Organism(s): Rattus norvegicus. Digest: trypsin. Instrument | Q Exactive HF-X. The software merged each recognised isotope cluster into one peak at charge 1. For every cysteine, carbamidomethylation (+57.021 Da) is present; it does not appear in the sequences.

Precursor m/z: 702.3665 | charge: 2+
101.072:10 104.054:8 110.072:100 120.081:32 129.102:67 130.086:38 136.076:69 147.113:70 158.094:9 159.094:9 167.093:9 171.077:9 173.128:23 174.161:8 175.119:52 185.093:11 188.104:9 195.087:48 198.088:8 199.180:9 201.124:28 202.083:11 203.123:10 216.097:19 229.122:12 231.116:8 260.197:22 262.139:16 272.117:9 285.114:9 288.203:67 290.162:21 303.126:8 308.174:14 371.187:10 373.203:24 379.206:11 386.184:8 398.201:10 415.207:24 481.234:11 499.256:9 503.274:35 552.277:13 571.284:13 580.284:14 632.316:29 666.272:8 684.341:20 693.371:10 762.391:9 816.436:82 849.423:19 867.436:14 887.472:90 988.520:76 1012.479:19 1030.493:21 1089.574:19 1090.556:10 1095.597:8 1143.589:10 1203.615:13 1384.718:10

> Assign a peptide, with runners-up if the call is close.
LSNTTAIAEAWAR
Certainty: 99%

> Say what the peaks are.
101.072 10 n/a
104.054 8 n/a
110.072 100 n/a
120.081 32 n/a
129.102 67 n/a
130.086 38 n/a
136.076 69 n/a
147.113 70 n/a
158.094 9 y1-NH3+
159.094 9 imm. W
167.093 9 n/a
171.077 9 n/a
173.128 23 a2+
174.161 8 n/a
175.119 52 y1+
185.093 11 n/a
188.104 9 n/a
195.087 48 n/a
198.088 8 n/a
199.180 9 n/a
201.124 28 b2+
202.083 11 n/a
203.123 10 n/a
216.097 19 n/a
229.122 12 n/a
231.116 8 n/a
260.197 22 n/a
262.139 16 n/a
272.117 9 n/a
285.114 9 n/a
288.203 67 n/a
290.162 21 n/a
303.126 8 n/a
308.174 14 n/a
371.187 10 n/a
373.203 24 n/a
379.206 11 n/a
386.184 8 n/a
398.201 10 b4-H2O+
415.207 24 y3-NH3+
481.234 11 n/a
499.256 9 b5-H2O+
503.274 35 y4+
552.277 13 n/a
571.284 13 n/a
580.284 14 n/a
632.316 29 y5+
666.272 8 n/a
684.341 20 n/a
693.371 10 parent-H2O++
762.391 9 n/a
816.436 82 y7+
849.423 19 n/a
867.436 14 n/a
887.472 90 y8+
988.520 76 y9+
1012.479 19 n/a
1030.493 21 n/a
1089.574 19 y10+
1090.556 10 n/a
1095.597 8 n/a
1143.589 10 n/a
1203.615 13 y11+
1384.718 10 n/a

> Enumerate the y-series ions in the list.
y1, y4, y5, y7, y8, y9, y10 and y11.